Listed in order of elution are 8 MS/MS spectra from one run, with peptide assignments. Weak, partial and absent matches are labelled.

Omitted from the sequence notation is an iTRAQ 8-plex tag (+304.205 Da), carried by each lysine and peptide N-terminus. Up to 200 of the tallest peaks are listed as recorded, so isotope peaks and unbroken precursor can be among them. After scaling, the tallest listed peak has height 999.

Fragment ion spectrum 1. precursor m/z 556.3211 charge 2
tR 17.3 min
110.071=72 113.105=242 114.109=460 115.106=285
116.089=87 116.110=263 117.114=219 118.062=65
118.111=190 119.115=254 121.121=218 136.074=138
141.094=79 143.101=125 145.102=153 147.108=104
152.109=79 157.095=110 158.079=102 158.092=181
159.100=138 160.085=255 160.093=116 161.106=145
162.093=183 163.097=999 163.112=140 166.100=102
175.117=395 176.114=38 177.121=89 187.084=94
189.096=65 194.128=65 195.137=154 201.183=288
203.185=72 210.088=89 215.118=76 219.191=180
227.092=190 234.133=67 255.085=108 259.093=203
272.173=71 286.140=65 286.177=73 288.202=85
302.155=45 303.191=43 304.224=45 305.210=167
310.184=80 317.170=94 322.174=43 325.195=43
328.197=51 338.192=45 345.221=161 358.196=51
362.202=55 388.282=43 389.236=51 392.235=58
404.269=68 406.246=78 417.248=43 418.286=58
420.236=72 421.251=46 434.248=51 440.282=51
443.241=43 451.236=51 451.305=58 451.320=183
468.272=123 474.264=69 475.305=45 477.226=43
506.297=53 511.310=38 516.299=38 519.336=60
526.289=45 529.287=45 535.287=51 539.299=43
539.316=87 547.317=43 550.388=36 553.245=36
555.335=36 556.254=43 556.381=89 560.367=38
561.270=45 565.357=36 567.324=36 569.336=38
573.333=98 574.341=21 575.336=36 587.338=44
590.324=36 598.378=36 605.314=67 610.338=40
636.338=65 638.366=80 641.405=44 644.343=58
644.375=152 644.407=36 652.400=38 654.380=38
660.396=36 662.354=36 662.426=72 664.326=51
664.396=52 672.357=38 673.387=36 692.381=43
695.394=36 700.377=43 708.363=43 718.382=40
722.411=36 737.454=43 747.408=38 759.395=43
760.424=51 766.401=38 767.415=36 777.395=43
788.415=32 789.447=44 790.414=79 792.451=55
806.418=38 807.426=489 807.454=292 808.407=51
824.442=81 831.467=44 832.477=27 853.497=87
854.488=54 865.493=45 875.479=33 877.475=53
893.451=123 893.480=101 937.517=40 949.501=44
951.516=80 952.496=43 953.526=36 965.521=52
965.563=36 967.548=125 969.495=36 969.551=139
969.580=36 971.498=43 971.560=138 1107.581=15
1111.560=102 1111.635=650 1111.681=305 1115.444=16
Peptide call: YAVEGLR (highly likely, 90%)
Peak assignments: 1111.635 = precursor | 114.109 = reporter ion | 175.117 = y_1 | 115.106 = reporter ion | 116.110 = reporter ion | 119.115 = reporter ion | 113.105 = reporter ion | 117.114 = reporter ion | 121.121 = reporter ion | 118.111 = reporter ion | 158.092 = y_1-NH3 | 305.210 = tag ion | 345.221 = y_3 | 644.375 = y_6 | 136.074 = Imm-Y | 468.272 = b_1 | 573.333 = y_5 | 539.316 = b_2 | 288.202 = y_2 | 824.442 = b_5 | 638.366 = b_3 | 474.264 = y_4 | 328.197 = y_3-NH3 | 440.282 = a_1 | 547.317 = precursor-H2O 2+ | 937.517 = b_6 | 511.310 = a_2 | 806.418 = b_5-H2O | 767.415 = b_4 | 574.341 = y_5 M+1

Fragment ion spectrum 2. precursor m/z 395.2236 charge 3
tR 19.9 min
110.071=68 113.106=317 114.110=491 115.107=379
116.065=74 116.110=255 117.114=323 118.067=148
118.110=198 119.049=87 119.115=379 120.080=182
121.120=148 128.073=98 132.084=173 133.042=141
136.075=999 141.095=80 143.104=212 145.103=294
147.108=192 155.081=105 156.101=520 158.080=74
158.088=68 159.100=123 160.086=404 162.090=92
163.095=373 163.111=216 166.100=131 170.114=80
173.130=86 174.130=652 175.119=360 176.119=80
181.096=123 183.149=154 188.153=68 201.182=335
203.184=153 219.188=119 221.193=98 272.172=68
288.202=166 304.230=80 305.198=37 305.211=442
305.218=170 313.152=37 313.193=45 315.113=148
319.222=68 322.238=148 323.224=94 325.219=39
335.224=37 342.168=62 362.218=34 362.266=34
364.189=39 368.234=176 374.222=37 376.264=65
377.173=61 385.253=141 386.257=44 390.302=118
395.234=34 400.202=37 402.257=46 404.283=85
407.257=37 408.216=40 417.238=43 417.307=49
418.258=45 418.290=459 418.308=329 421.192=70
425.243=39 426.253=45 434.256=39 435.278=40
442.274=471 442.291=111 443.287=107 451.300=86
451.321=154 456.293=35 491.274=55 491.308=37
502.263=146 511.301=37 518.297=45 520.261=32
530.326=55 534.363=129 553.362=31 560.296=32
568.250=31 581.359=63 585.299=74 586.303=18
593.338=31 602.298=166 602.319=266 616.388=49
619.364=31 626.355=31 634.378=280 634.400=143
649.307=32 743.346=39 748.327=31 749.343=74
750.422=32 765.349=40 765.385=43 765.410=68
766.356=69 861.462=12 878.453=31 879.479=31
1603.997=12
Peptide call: EGYIELR (highly likely, 90%)
Peak assignments: 136.075 = Imm-Y | 114.110 = reporter ion | 305.211 = tag ion | 119.115 = reporter ion | 115.107 = reporter ion | 175.119 = y_1 | 117.114 = reporter ion | 113.106 = reporter ion | 116.110 = reporter ion | 118.110 = reporter ion | 288.202 = y_2 | 121.120 = reporter ion | 491.274 = b_2 | 530.326 = y_4 | 417.238 = y_3 | 434.256 = b_1 | 750.422 = y_6 | 878.453 = b_5-H2O

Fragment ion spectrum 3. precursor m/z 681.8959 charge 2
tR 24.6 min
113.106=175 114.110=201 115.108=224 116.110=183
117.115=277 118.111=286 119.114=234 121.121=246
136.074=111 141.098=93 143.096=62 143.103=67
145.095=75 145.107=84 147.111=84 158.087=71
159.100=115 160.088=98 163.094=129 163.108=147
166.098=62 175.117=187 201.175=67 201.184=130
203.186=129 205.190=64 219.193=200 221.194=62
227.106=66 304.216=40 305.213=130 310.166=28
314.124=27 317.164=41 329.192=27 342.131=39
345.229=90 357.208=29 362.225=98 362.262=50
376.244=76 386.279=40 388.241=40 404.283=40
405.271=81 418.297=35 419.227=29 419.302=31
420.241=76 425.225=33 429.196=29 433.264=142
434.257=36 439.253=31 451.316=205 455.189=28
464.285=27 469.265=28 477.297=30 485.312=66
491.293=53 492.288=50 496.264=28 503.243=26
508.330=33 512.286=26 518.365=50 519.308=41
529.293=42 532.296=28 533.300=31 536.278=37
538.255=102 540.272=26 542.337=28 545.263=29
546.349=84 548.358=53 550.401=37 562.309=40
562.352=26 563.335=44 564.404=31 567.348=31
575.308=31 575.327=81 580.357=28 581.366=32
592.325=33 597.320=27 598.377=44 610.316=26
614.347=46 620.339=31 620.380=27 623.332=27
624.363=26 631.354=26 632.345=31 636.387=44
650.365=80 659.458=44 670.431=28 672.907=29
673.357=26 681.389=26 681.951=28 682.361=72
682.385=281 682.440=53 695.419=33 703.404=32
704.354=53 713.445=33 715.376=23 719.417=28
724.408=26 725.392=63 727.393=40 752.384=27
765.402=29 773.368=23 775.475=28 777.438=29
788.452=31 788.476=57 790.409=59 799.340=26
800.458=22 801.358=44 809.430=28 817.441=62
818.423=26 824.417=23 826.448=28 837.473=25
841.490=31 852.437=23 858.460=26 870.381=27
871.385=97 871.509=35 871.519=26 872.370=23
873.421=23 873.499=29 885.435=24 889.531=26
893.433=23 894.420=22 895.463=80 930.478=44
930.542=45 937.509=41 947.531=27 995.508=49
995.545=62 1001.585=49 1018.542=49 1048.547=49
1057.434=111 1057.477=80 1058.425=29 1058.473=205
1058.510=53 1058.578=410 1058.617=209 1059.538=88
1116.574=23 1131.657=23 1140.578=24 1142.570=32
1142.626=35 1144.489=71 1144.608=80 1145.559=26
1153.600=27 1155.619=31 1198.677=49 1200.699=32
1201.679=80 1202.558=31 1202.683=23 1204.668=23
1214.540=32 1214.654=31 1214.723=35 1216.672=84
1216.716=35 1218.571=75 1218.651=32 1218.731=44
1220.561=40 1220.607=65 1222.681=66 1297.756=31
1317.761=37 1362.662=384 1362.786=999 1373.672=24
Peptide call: GAIIETEIGR (highly likely, 90%)
Peak assignments: 1362.786 = precursor | 118.111 = reporter ion | 117.115 = reporter ion | 121.121 = reporter ion | 119.114 = reporter ion | 115.108 = reporter ion | 114.110 = reporter ion | 175.117 = y_1 | 116.110 = reporter ion | 113.106 = reporter ion | 433.264 = b_2 | 305.213 = tag ion | 362.225 = b_1 | 345.229 = y_3 | 546.349 = b_3 | 405.271 = a_2 | 817.441 = y_7 | 788.476 = b_5 | 704.354 = y_6 | 492.288 = y_9-H2O 2+ | 518.365 = a_3 | 930.542 = y_8 | 871.509 = b_6-H2O | 575.308 = y_5 | 889.531 = b_6 | 1131.657 = b_8

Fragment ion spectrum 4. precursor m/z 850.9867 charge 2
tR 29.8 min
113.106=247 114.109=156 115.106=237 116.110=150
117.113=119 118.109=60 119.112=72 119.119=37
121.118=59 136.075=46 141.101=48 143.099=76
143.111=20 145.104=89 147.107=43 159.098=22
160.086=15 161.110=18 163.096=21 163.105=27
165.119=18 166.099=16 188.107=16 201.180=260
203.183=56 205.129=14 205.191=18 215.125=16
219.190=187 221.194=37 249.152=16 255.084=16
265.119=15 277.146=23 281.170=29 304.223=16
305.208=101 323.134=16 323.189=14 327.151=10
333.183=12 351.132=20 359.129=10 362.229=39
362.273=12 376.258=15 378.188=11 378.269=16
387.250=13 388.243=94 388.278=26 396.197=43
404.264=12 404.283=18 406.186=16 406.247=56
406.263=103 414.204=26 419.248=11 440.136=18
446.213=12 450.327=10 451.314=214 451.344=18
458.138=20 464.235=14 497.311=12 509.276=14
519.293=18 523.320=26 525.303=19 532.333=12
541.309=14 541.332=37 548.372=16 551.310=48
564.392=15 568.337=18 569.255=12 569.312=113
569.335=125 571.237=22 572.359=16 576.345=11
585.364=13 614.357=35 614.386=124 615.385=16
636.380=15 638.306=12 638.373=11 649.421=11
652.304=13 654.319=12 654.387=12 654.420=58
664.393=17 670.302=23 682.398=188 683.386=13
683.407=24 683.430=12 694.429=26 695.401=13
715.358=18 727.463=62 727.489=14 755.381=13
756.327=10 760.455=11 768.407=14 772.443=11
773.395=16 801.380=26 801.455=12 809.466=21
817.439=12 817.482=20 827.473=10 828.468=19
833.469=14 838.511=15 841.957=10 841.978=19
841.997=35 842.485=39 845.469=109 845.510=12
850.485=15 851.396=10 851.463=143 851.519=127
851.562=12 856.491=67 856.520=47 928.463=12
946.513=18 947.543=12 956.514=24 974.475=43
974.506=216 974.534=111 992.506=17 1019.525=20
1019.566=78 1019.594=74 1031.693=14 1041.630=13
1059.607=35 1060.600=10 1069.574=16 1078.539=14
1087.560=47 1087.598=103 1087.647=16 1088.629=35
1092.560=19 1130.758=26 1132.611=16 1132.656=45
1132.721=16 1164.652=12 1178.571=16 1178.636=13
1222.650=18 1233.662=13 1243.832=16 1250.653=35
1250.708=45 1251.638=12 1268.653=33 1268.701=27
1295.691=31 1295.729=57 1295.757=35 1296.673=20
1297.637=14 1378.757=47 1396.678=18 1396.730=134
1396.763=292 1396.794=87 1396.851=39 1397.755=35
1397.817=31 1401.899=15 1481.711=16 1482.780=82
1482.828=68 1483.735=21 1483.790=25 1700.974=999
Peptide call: TYLYEIYK (almost certain, 99%)
Peak assignments: 1700.974 = precursor | 113.106 = reporter ion | 115.106 = reporter ion | 974.506 = b_5 | 451.314 = y_1 | 682.398 = b_3 | 114.109 = reporter ion | 116.110 = reporter ion | 569.335 = b_2 | 614.386 = y_2 | 117.113 = reporter ion | 845.469 = b_4 | 406.263 = b_1 | 1087.598 = b_6 | 1019.566 = y_5 | 119.112 = reporter ion | 727.463 = y_3 | 118.109 = reporter ion | 121.118 = reporter ion | 654.420 = a_3 | 1295.729 = y_7 | 551.310 = b_2-H2O | 856.520 = y_4 | 136.075 = Imm-Y | 1132.656 = y_6 | 842.485 = precursor-NH3 2+ | 541.332 = a_2 | 119.119 = reporter ion | 1250.653 = b_7 | 1059.607 = a_6 | 956.514 = b_5-H2O | 683.407 = b_3 M+1 | 841.978 = precursor-H2O 2+ | 946.513 = a_5 | 664.393 = b_3-H2O | 378.269 = a_1 | 615.385 = y_2 M+1 | 1069.574 = b_6-H2O | 838.511 = y_4-H2O | 827.473 = b_4-H2O

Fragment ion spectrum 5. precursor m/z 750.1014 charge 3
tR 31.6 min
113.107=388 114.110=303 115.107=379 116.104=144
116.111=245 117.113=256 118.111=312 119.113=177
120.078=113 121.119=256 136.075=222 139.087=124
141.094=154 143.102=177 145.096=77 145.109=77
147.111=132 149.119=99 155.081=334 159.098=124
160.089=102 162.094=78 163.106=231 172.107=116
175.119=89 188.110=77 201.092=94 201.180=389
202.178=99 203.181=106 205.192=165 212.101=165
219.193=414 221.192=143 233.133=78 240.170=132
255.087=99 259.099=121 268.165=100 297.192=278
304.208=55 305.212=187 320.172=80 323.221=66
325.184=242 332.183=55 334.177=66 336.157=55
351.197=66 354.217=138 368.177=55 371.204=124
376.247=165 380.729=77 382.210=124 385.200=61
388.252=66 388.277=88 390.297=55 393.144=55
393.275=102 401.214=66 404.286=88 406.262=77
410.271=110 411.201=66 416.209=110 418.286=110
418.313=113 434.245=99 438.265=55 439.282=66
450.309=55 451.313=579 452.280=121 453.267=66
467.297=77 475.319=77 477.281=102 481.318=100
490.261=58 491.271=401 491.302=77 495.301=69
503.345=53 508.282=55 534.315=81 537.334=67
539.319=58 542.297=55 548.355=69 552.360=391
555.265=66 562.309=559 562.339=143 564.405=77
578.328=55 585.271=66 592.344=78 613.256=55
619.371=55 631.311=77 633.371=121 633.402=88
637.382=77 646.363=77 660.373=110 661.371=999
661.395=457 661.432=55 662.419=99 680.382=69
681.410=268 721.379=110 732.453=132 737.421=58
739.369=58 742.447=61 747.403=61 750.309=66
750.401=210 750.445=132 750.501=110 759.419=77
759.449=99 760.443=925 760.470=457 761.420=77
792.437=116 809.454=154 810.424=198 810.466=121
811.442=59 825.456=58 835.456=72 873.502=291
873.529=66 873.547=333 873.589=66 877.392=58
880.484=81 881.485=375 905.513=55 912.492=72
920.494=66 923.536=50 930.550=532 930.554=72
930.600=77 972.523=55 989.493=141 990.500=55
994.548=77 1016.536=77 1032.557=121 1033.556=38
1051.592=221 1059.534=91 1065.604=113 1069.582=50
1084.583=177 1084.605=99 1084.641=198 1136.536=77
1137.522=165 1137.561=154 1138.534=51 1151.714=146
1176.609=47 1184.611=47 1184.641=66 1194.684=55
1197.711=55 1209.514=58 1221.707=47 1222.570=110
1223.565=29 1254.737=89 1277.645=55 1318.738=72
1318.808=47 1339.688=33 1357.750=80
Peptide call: ADAVVIGPGIGLAEETK (almost certain, 99%)
Peak assignments: 661.371 = b_4 | 760.443 = b_5 | 451.313 = y_1 | 562.309 = b_3 | 930.550 = b_7 | 491.271 = b_2 | 552.360 = y_2 | 113.107 = reporter ion | 115.107 = reporter ion | 881.485 = y_5 | 873.547 = b_6 | 118.111 = reporter ion | 114.110 = reporter ion | 681.410 = y_3 | 117.113 = reporter ion | 121.119 = reporter ion | 116.111 = reporter ion | 325.184 = internal IGPG | 1051.592 = y_7 | 1084.641 = b_9 | 305.212 = tag ion | 119.113 = reporter ion | 376.247 = b_1 | 212.101 = internal GPG | 116.104 = reporter ion | 732.453 = a_5 | 792.437 = y_4-H2O | 268.165 = internal IGP | 1254.737 = b_11 | 534.315 = a_3 | 1357.750 = y_11-H2O | 994.548 = y_6 | 1318.738 = y_10 | 742.447 = b_5-H2O | 438.265 = internal PGIGL | 1197.711 = b_10 | 1221.707 = y_9

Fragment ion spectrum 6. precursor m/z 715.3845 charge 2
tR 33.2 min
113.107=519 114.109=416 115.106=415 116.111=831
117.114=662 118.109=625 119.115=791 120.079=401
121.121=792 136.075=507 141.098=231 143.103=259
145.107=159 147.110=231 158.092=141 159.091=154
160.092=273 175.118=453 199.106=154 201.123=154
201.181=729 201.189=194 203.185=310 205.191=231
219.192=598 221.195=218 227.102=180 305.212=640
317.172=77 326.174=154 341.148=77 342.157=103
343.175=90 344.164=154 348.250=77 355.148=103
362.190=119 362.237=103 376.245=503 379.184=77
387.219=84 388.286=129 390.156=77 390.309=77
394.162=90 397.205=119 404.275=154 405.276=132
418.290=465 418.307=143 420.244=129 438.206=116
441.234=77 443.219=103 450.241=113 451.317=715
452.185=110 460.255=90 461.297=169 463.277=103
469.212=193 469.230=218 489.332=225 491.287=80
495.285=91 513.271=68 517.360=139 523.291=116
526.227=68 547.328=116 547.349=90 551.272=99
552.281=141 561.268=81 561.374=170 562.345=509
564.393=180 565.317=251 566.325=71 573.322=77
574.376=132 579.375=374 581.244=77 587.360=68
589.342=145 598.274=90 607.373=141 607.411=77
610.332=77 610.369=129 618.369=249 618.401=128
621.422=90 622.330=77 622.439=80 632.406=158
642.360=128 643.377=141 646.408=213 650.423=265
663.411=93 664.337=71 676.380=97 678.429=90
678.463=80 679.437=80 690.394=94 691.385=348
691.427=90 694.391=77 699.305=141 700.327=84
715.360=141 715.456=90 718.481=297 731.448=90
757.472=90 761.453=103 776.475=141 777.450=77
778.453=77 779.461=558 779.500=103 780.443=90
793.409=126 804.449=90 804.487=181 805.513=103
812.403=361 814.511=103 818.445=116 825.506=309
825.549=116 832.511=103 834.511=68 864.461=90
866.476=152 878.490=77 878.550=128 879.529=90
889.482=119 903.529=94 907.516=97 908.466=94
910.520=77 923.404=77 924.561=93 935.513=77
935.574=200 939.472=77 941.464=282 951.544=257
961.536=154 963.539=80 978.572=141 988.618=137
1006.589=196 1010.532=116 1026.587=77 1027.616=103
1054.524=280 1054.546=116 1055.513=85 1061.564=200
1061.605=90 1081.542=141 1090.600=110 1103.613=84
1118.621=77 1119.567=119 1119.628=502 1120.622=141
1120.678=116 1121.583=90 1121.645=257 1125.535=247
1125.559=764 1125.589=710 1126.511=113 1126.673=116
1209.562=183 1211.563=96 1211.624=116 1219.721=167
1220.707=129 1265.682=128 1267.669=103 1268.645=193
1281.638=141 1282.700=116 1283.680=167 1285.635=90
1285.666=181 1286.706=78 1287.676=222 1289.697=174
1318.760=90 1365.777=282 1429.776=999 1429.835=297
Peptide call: ALEITEYMR (highly likely, 90%)
Peak assignments: 116.111 = reporter ion | 121.121 = reporter ion | 119.115 = reporter ion | 117.114 = reporter ion | 305.212 = tag ion | 118.109 = reporter ion | 113.107 = reporter ion | 136.075 = Imm-Y | 376.245 = b_1 | 175.118 = y_1 | 114.109 = reporter ion | 115.106 = reporter ion | 812.403 = y_6 | 1054.524 = y_8 | 618.369 = b_3 | 489.332 = b_2 | 469.230 = y_3 | 961.536 = b_6 | 158.092 = y_1-NH3 | 699.305 = y_5 | 832.511 = b_5 | 731.448 = b_4 | 598.274 = y_4 | 348.250 = a_1 | 341.148 = y_5-H2O 2+ | 581.244 = y_4-NH3

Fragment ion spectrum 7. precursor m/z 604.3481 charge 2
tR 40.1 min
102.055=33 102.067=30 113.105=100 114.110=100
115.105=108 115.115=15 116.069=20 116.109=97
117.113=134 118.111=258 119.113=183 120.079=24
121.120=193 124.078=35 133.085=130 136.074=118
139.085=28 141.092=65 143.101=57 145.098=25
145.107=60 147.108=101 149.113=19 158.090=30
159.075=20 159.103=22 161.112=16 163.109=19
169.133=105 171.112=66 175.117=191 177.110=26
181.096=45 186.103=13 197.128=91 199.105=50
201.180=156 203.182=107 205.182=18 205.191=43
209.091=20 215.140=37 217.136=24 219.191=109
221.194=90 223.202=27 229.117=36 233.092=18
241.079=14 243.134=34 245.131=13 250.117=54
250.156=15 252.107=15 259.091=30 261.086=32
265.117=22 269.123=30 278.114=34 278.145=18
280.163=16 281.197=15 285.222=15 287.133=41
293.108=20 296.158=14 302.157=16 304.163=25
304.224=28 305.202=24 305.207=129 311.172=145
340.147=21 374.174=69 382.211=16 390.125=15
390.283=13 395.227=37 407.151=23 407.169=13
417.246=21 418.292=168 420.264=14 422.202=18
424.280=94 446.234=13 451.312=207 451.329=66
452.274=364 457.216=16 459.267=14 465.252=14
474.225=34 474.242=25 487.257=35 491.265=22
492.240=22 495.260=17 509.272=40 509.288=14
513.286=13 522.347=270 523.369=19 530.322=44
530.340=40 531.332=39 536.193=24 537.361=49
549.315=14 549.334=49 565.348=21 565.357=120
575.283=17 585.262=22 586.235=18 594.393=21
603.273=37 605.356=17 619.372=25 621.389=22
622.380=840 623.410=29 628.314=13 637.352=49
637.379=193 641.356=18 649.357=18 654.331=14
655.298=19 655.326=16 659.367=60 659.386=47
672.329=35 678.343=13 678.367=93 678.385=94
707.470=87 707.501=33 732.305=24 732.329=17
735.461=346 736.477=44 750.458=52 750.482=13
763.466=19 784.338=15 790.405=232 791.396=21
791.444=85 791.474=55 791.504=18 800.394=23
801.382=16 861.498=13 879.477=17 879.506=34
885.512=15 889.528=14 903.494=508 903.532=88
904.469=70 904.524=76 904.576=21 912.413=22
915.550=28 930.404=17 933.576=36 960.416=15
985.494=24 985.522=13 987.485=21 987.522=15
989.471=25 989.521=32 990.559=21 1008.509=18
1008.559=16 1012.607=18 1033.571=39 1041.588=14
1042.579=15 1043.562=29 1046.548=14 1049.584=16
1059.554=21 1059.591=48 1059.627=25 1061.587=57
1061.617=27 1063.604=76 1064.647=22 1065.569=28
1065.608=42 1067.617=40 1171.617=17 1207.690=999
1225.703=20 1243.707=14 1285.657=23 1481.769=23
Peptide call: LMELIER (more likely than not, 75%) or LMELLER (less likely, 15%)
These differ only by I and L, which have the same mass.
Peak assignments (first sequence): 1207.690 = precursor | 118.111 = reporter ion | 790.405 = y_6 | 121.120 = reporter ion | 175.117 = y_1 | 119.113 = reporter ion | 418.292 = b_1 | 117.113 = reporter ion | 115.105 = reporter ion | 113.105 = reporter ion | 114.110 = reporter ion | 116.109 = reporter ion | 678.385 = b_3 | 904.524 = b_5 | 659.367 = y_5 | 791.474 = b_4 | 549.334 = b_2 | 530.322 = y_4 | 287.133 = y_2-NH3 | 1033.571 = b_6 | 102.055 = Imm-E | 158.090 = y_1-NH3 | 304.163 = y_2 | 417.246 = y_3 | 763.466 = a_4 | 641.356 = y_5-H2O | 115.115 = reporter ion
Another precursor seems to contribute: FLGIPTPVNYEELDAK/4 at m/z 604.34, with 451.312 = y_1 | 522.347 = y_2 | 565.357 = b_2 | 622.380 = b_3 | 637.379 = y_3 | 735.461 = b_4 | 750.458 = y_4 | 879.506 = y_5 | 1481.769 = y_10

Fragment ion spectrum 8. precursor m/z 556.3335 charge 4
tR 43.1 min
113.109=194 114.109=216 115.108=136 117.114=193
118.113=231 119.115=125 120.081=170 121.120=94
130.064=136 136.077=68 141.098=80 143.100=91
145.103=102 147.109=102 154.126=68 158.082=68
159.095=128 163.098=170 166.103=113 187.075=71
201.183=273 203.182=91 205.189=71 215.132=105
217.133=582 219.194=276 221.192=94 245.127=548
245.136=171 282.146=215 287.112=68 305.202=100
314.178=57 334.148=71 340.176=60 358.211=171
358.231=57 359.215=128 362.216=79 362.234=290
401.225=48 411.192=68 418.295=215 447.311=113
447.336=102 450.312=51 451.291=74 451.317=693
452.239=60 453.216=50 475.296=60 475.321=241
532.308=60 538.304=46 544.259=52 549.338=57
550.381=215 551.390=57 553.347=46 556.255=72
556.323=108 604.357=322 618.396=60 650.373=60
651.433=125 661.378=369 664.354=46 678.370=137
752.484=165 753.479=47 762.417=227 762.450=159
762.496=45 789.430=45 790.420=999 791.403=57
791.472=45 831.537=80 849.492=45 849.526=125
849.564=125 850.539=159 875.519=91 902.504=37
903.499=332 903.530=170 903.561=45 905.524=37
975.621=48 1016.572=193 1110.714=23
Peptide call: GLEGEIIPFLPTTVK (almost certain, 99%)
Peak assignments: 790.420 = b_5 | 451.317 = y_1 | 661.378 = b_4 | 903.499 = b_6 | 604.357 = b_3 | 362.234 = b_1 | 475.321 = b_2 | 118.113 = reporter ion | 114.109 = reporter ion | 550.381 = y_2 | 113.109 = reporter ion | 1016.572 = b_7 | 117.114 = reporter ion | 358.211 = internal IPF | 752.484 = y_4 | 115.108 = reporter ion | 651.433 = y_3 | 119.115 = reporter ion | 849.526 = y_5 | 121.120 = reporter ion | 831.537 = y_5-H2O

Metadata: Source species: Thermococcus eurythermalis. Digestion: trypsin. MS/MS acquired on TripleTOF 5600.